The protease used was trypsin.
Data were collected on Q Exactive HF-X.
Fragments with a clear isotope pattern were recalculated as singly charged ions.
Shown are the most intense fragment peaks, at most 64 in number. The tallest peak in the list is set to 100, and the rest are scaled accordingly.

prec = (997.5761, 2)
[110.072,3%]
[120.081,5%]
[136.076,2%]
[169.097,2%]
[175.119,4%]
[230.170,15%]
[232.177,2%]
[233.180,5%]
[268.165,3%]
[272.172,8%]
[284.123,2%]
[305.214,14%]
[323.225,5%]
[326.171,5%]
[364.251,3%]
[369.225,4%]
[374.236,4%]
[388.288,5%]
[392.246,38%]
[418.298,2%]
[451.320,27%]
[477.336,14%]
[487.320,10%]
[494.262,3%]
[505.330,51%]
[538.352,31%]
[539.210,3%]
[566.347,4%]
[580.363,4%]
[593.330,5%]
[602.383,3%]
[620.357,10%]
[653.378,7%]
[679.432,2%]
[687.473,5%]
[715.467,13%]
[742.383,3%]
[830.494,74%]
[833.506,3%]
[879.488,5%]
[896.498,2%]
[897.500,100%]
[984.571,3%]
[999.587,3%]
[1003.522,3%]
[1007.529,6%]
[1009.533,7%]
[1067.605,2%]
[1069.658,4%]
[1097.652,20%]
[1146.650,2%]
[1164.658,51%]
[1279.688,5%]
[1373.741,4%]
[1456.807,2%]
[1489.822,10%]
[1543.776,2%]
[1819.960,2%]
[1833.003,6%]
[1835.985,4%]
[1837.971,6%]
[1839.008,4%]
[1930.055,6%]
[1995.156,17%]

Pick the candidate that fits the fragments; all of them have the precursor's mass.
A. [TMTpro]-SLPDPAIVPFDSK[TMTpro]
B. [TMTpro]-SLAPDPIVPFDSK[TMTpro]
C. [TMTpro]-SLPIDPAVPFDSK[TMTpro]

C = [TMTpro]-SLPIDPAVPFDSK[TMTpro].

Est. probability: 99%
Peak labels: 451.32 y1, 538.35 y2, 653.38 y3, 897.50 y5, 1067.61 y7, 1164.66 y8, 1279.69 y9, 1489.82 y11, 392.25 b1, 505.33 b2, 602.38 b3, 715.47 b4, 830.49 b5, 1097.65 b8, 1456.81 b11, 879.49 y5-H2O, 1146.65 y8-H2O, 487.32 b2-H2O, 364.25 a1, 477.34 a2, 687.47 a4, 1069.66 a8, 169.10 int PA, 268.17 int PAV, 284.12 int DPA, 326.17 int PID, 494.26 int PIDPA, 593.33 int PIDPAV, 120.08 imm(F), 305.21 whole tag